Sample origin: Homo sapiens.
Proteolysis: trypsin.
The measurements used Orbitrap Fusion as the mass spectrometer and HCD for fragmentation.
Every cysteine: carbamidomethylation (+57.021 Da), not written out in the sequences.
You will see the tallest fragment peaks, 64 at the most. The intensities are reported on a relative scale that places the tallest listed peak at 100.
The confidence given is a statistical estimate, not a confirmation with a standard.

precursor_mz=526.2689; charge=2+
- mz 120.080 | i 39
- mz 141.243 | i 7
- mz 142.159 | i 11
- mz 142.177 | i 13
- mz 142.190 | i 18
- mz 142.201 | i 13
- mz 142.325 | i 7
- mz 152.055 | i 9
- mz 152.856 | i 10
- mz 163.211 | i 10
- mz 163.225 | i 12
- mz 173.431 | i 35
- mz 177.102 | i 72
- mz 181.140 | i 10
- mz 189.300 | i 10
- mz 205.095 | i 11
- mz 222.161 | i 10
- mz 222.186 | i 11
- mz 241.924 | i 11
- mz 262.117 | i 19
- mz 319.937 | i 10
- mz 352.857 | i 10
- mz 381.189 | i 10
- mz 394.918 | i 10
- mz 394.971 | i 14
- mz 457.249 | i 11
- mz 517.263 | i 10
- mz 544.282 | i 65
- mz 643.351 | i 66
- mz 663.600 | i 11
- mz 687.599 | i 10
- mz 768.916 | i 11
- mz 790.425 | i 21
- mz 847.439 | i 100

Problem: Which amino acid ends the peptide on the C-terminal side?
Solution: It is arginine (R).

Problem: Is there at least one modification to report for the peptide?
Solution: Yes. Modification(s): a heavy SILAC label on R9.

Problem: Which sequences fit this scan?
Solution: GFGFVSFER(+6) 0.99

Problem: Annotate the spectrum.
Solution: imm. F 120.080 | a2 177.102 | y1 181.140 | b2 205.095 | b3 262.117 | y3 457.249 | precursor-H2O++ 517.263 | y4 544.282 | y5 643.351 | y6 790.425 | y7 847.439